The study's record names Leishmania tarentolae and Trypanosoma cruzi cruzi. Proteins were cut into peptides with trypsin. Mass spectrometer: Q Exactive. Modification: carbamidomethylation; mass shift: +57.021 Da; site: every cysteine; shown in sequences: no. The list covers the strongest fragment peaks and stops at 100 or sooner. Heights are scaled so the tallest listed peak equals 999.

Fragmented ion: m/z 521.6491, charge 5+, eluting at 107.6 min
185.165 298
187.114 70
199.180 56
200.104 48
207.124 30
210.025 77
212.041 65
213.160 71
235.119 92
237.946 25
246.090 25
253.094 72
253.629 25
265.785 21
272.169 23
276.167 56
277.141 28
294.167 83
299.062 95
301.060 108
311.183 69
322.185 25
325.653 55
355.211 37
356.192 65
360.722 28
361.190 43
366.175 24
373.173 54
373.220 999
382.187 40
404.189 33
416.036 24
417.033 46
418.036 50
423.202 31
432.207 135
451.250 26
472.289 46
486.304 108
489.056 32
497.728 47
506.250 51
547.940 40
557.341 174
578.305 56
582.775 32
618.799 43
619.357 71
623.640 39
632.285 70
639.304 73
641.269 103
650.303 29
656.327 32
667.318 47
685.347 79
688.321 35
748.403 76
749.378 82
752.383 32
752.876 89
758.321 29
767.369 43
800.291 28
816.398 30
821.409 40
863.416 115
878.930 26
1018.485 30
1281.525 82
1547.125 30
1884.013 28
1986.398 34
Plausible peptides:
1) HRPDGSVNMGDDPHFWAQALPTR, confident
Mods: none; Molecular formula: C113H166N36O34S; Calculated monoisotopic mass: 2603.2088 Da; Mass error: +0.1 ppm; Cleavages seen: 12 of 22; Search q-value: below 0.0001; From protein: Phosphatidylethanolamine-binding protein (LtaPh_3218800, A0A640KQW7); Residues: 514-536; Species: Leishmania tarentolae
Peak assignments: y3 373.220; y5 557.341; b8^2 432.207; b8 863.416; y4 486.304; b12^2 641.269; internal-PH 235.119; b2 294.167; b7 749.378; b12 1281.525; internal-PHFWA 639.304; b6-H2O 632.285; y3^2 187.114; y3-NH3 356.192; y2 276.167; b6^2 325.653; b4 506.250; internal-AQ 200.104; b9^2 497.728; internal-PHFWAQ 767.369; internal-PHF 382.187; y3-H2O 355.211; b8-H2O^2 423.202; internal-PH-CO 207.124; b14^2 758.321; b6 650.303; b2-NH3 277.141; internal-NM 246.090; b4^2 253.629